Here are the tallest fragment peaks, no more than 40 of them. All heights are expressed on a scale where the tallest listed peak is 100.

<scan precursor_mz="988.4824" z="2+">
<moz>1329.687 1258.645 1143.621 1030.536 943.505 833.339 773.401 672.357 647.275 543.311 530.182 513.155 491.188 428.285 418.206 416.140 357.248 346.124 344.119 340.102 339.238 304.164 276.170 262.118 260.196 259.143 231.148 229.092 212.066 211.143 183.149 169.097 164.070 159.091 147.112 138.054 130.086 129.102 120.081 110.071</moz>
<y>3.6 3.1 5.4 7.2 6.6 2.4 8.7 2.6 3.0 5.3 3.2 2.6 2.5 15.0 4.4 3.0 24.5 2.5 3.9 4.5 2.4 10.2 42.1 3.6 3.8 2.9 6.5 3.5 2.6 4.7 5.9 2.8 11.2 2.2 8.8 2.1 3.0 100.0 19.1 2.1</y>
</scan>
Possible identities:
  (cam)-VFNNDADLSGITEDAPLK - 70%
Interpreted peaks:
| m/z | ion |
|---|---|
| 129.102 | a1 |
| 276.170 | a2 |
| 357.248 | y3 |
| 120.081 | imm F |
| 428.285 | y4 |
| 304.164 | b2 |
| 147.112 | y1 |
| 773.401 | y7 |
| 1030.536 | y10 |
| 943.505 | y9 |
| 183.149 | int. PL-CO |
| 1143.621 | y11 |
| 543.311 | y5 |
| 211.143 | int. PL |
| 418.206 | b3 |
| 344.119 | int. NND |
| 260.196 | y2 |
| 1329.687 | y13 |
| 262.118 | int. FN |
| 229.092 | int. NN |
| 1258.645 | y12 |
| 647.275 | b5 |
| 416.140 | int. NDAD |
| 130.086 | y1-NH3 |
| 169.097 | int. AP |
| 672.357 | y6 |
| 346.124 | int. TED |
| 491.188 | int. FNND |
| 833.339 | b7 |
| 339.238 | y3-H2O |

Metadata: The sample comes from Rattus norvegicus. Conditions of this sample: method: nanoLC-MS/MS, data-dependent acquisition, label-free. Proteins were digested with trypsin.